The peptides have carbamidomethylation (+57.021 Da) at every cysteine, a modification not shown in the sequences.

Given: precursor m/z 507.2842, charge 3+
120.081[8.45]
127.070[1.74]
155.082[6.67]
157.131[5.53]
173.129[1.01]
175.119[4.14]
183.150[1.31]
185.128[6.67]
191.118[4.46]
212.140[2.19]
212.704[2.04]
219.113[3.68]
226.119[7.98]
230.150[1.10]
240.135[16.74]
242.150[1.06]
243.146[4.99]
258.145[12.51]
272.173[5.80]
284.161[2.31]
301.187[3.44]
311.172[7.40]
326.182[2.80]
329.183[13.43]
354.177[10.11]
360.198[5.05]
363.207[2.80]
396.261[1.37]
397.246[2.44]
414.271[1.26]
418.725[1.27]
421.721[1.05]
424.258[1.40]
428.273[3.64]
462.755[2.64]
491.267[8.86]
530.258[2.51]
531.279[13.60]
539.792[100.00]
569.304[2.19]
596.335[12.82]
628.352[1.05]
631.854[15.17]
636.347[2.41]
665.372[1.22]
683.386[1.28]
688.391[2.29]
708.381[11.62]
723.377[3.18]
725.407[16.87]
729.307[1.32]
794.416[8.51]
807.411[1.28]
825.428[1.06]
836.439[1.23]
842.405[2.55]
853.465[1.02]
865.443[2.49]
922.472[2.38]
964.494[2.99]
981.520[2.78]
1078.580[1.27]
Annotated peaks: 175.119: y1 | 272.173: y2 | 428.273: y3 | 628.352: y5 | 725.407: y6 | 363.207: y6^2 | 853.465: y7 | 462.755: y8^2 | 981.520: y9 | 491.267: y9^2 | 1078.580: y10 | 539.792: y10^2 | 631.854: y12^2 | 688.391: y13^2 | 258.145: b3 | 329.183: b4 | 708.381: y6-NH3 | 836.439: y7-NH3 | 418.725: y7-NH3^2 | 964.494: y9-NH3 | 531.279: y10-NH3^2 | 240.135: b3-H2O | 311.172: b4-H2O | 424.258: b5-H2O | 230.150: a3 | 301.187: a4 | 155.082: int. PG | 185.128: int. IA | 226.119: int. QP | 354.177: int. PGAQ
Best candidate: GSIALPGAQPAERPR
Confidence: confident, 99%
Backbone bonds with an ion: 12 of 14
From protein: NADH:ubiquinone oxidoreductase 17.2 kD subunit (BAB1_0920, Q2YNP7)
Protein's organism: Brucella abortus
Measured neutral mass: 1518.831 Da
Stretches of unproven order: G1-S2, A11-E12

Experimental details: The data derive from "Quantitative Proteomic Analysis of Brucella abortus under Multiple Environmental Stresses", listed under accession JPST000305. The sample is from Brucella abortus. Sample details: strain: 104-M; material: cells. Digested with trypsin. Instrument: Q Exactive.